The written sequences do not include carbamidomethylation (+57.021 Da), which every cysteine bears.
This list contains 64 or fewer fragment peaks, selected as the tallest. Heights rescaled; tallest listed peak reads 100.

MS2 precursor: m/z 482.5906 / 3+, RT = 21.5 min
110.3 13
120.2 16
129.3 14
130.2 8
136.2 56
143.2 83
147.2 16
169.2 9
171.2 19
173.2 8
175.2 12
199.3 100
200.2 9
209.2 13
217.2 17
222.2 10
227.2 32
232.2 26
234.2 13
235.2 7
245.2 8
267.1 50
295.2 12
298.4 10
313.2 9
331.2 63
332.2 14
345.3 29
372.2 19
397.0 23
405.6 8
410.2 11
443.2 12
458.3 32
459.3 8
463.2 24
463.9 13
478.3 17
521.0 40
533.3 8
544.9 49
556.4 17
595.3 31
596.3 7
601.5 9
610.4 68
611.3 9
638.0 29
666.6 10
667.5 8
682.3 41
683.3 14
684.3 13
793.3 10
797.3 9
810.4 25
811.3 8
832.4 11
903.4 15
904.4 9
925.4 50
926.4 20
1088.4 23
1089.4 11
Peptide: IIMYDQSHLLGR, 0.99
Calculated monoisotopic mass: 1444.7497 Da; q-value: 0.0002; From protein: Ctr9, isoform A (Ctr9, Q7K0X3); Position in protein: 123-134; Stretches of unproven order: none
Assignments: y1 at 175.2; y2 at 232.2; y3 at 345.3; y3++ at 173.2; y4 at 458.3; y5 at 595.3; y5++ at 298.4; y6 at 682.3; y7 at 810.4; y7++ at 405.6; y8 at 925.4; y8++ at 463.2; y9 at 1088.4; y9++ at 544.9; y10++ at 610.4; b2 at 227.2; b2-H2O at 209.2; a2 at 199.3; Y immonium at 136.2; y4 13C at 459.3; y5 13C at 596.3; y6 13C at 683.3; y7 13C at 811.3; y8 13C at 926.4; y9 13C at 1089.4

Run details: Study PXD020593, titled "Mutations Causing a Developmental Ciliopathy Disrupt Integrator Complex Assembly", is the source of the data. The study covers Drosophila melanogaster and Homo sapiens. Nuclear extracts, anti-FLAG agarose immunoprecipitation, S-Trap digestion with trypsin; nanoLC-MS/MS on C18 PepMap column, Orbitrap Fusion, positive mode top-speed DDA with ion-trap CID MS/MS, label free. Protein cleavage by trypsin. The instrument used was Orbitrap Fusion. Expect fragment mass errors of up to 0.5 m/z.